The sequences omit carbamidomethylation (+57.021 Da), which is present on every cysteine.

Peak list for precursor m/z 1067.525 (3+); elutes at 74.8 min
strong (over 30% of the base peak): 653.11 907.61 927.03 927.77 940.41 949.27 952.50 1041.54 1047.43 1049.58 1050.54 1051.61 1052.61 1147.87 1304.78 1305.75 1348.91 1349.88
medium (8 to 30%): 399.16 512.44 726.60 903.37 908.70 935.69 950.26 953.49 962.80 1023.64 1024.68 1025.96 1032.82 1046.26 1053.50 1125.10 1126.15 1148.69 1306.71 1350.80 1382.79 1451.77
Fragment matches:
- y9, 952.50
- y10, 1051.61
- y13, 1304.78
- y13(2+), 653.11
- y14, 1451.77
- y14(2+), 726.60
- y18(2+), 927.03
- y19(2+), 962.80
- y22(2+), 1147.87
- b9, 907.61
- b13, 1348.91
- b18(2+), 949.27
- b20(2+), 1025.96
- b22(2+), 1125.10
- b9 M+1, 908.70
- y9 M+1, 953.49
- y10 M+1, 1052.61
- y13 M+1, 1305.75
- b13 M+1, 1349.88
First choice: TPGLSVRPVPLCAPGSCFPGVVCSETATGAR (90%)
Modified residues: only the fixed ones
Elemental formula: C136H222N40O43S3
Calculated mass: 3199.5577 Da
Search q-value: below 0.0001
Measured neutral mass: 3199.553 Da

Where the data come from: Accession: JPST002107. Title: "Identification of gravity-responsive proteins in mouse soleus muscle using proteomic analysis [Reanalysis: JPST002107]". The sample was obtained from Mus musculus. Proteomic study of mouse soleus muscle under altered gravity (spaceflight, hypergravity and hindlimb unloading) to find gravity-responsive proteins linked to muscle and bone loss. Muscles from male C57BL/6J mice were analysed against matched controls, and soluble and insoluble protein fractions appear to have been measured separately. Sample details: strain: C57BL/6J; material: soleus muscle; treatment: hindlimb unloading. The digesting enzyme was trypsin. For these measurements the instrument was LTQ Orbitrap Elite. Low-resolution MS/MS; allow 0.5 m/z on fragment masses.